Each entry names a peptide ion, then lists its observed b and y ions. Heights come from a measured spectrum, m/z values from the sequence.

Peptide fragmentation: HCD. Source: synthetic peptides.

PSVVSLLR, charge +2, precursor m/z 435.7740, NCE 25
175.1190|62 "y1"
185.0921|445 "b2"
284.1605|291 "b3"
288.2030|32 "y2"
294.1974|6 "y5(2+)"
343.7316|11 "y6(2+)"
383.2289|105 "b4"
401.2871|68 "y3"
470.2609|15 "b5"
488.3191|540 "y4"
583.3450|10 "b6"
587.3875|824 "y5"
686.4559|741 "y6"
696.4291|8 "b7"
773.4880|1000 "y7"

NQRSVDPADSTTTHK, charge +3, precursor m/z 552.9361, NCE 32
147.1128|95 "y1"
284.1717|56 "y2"
350.6723|188 "b6(2+)"
385.2194|56 "y3"
399.1987|190 "b7(2+)"
479.2354|428 "y9(2+)"
486.2671|75 "y4"
587.3148|87 "y5"
674.3468|283 "y6"
700.3373|1000 "b6"
789.3737|523 "y7"
860.4108|172 "y8"
957.4636|189 "y9"
983.4541|74 "b9"

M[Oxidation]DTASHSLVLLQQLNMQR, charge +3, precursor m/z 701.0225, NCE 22
175.1190|221 "y1"
263.0696|39 "b2"
303.1775|203 "y2"
331.1761|35 "y5(2+)"
364.1173|28 "b3"
395.2054|68 "y6(2+)"
430.1844|98 "b8(2+)"
434.2180|246 "y3"
435.1544|23 "b4"
459.2347|226 "y7(2+)"
479.7186|436 "b9(2+)"
515.7767|207 "y8(2+)"
536.2606|956 "b10(2+)"
548.2609|884 "y4"
572.3188|130 "y9(2+)"
592.8026|637 "b11(2+)"
621.8530|38 "y10(2+)"
656.8319|412 "b12(2+)"
661.3450|839 "y5"
720.8612|560 "b13(2+)"
746.2774|38 "b7"
777.4033|272 "b14(2+)"
789.4036|959 "y6"
834.4247|154 "b15(2+)"
859.3615|208 "b8"
899.9449|137 "b16(2+)"
917.4622|1000 "y7"
958.4299|870 "b9"
977.5124|80 "y17(2+)"
1030.5463|230 "y8"
1071.5139|855 "b10"
1143.6302|88 "y9"
1184.5980|418 "b11"
1242.6987|39 "y10"
1312.6566|108 "b12"
1440.7151|22 "b13"

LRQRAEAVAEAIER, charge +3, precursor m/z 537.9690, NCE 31
175.1190|675 "y1"
270.1924|40 "b2"
277.6797|128 "b4(2+)"
304.1616|59 "y2"
313.1983|29 "b5(2+)"
377.7196|352 "b6(2+)"
394.2191|31 "y7(2+)"
413.2381|100 "b7(2+)"
417.2456|70 "y3"
462.7723|63 "b8(2+)"
488.2827|413 "y4"
498.2909|81 "b9(2+)"
562.8122|555 "b10(2+)"
598.3307|509 "b11(2+)"
607.8280|45 "y11(2+)"
617.3253|318 "y5"
654.8727|444 "b12(2+)"
671.8573|216 "y12(2+)"
688.3624|501 "y6"
719.3940|1000 "b13(2+)"
787.4308|98 "y7"
858.4680|148 "y8"
1058.5476|55 "y10"

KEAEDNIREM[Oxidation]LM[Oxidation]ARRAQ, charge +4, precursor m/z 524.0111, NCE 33
147.0764|153 "y1"
218.1135|14 "y2"
258.1448|37 "b2"
301.1801|28 "y5(2+)"
329.1819|17 "b3"
374.2146|9 "y3"
374.6978|8 "y6(2+)"
431.2398|32 "y7(2+)"
458.2245|14 "b4"
478.7434|15 "b8(2+)"
504.7575|45 "y8(2+)"
507.5977|187 "y12(3+)"
543.2647|18 "b9(2+)"
545.9400|54 "y13(3+)"
569.2788|42 "y9(2+)"
573.2515|65 "b5"
573.9433|15 "b14(3+)"
588.9542|68 "y14(3+)"
612.6332|715 "y15(3+)"
616.7824|32 "b10(2+)"
625.9770|15 "b15(3+)"
649.6560|130 "b16(3+)"
655.6474|1000 "y16(3+)"
687.2944|14 "b6"

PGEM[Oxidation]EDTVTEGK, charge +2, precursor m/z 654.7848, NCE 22
147.1128|169 "y1"
155.0815|91 "b2"
204.1343|1000 "y2"
284.1241|275 "b3"
333.1768|239 "y3"
431.1595|88 "b4"
434.2245|599 "y4"
533.2930|92 "y5"
560.2021|176 "b5"
577.7477|188 "y10(2+)"
606.2584|87 "y11(2+)"
634.3406|534 "y6"
675.2290|507 "b6"
749.3676|255 "y7"
776.2767|158 "b7"
875.3452|353 "b8"
878.4102|273 "y8"
976.3928|157 "b9"
1025.4456|222 "y9"
1105.4354|618 "b10"
1154.4882|94 "y10"
1162.4569|97 "b11"
1211.5096|309 "y11"